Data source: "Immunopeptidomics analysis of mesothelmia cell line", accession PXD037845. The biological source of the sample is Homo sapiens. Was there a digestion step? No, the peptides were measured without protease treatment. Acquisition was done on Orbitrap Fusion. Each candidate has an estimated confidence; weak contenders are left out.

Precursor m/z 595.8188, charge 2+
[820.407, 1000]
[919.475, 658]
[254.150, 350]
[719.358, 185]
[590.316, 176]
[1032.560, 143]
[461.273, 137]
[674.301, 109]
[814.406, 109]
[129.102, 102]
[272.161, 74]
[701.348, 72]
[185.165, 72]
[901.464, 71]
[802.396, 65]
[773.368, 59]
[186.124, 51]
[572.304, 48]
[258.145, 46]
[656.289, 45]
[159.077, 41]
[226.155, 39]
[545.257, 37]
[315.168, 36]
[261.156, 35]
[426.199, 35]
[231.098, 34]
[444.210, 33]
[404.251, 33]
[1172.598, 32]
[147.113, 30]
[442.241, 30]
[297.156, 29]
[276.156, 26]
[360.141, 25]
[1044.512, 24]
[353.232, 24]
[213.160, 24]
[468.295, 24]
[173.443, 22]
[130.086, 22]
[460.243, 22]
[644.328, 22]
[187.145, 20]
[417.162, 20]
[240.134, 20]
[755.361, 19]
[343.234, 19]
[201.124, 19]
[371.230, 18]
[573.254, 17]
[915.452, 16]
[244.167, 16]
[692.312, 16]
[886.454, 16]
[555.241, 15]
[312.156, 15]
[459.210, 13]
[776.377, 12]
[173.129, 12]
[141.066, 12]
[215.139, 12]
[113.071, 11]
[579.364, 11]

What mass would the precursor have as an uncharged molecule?
By the relation M = (m/z − 1.00728) × 2, M is 1189.623 Da.

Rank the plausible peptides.
GTIVTEEGKEK
Match confidence: 99%
Could also be: nothing close

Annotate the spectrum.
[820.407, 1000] y7
[919.475, 658] y8
[254.150, 350] b3-H2O
[719.358, 185] y6
[590.316, 176] y5
[1032.560, 143] y9
[461.273, 137] y4
[674.301, 109] unassigned
[814.406, 109] unassigned
[129.102, 102] y1-H2O
[272.161, 74] b3
[701.348, 72] y6-H2O
[185.165, 72] internal IV-CO
[901.464, 71] y8-H2O
[802.396, 65] y7-H2O
[773.368, 59] unassigned
[186.124, 51] internal GK
[572.304, 48] y5-H2O
[258.145, 46] y2-H2O
[656.289, 45] unassigned
[159.077, 41] b2
[226.155, 39] unassigned
[545.257, 37] unassigned
[315.168, 36] internal EGK
[261.156, 35] unassigned
[426.199, 35] unassigned
[231.098, 34] internal TE
[444.210, 33] internal EEGK
[404.251, 33] y3
[1172.598, 32] unassigned
[147.113, 30] y1
[442.241, 30] unassigned
[297.156, 29] internal EGK-H2O
[276.156, 26] y2
[360.141, 25] internal TEE
[1044.512, 24] unassigned
[353.232, 24] unassigned
[213.160, 24] internal IV
[468.295, 24] unassigned
[173.443, 22] unassigned
[130.086, 22] y1-NH3
[460.243, 22] y8^2+
[644.328, 22] unassigned
[187.145, 20] internal TI-CO
[417.162, 20] internal TEEG
[240.134, 20] unassigned
[755.361, 19] unassigned
[343.234, 19] a4
[201.124, 19] internal VT
[371.230, 18] b4
[573.254, 17] unassigned
[915.452, 16] unassigned
[244.167, 16] a3
[692.312, 16] unassigned
[886.454, 16] unassigned
[555.241, 15] unassigned
[312.156, 15] unassigned
[459.210, 13] internal VTEE
[776.377, 12] unassigned
[173.129, 12] internal VT-CO
[141.066, 12] b2-H2O
[215.139, 12] internal TI
[113.071, 11] unassigned
[579.364, 11] unassigned

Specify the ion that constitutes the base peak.
The identity of the m/z 820.407 peak is y7: the last 7 residues (TEEGKEK), charge 1+.

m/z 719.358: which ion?
m/z 719.358, ion y6, the last 6 residues (EEGKEK), charge 1+.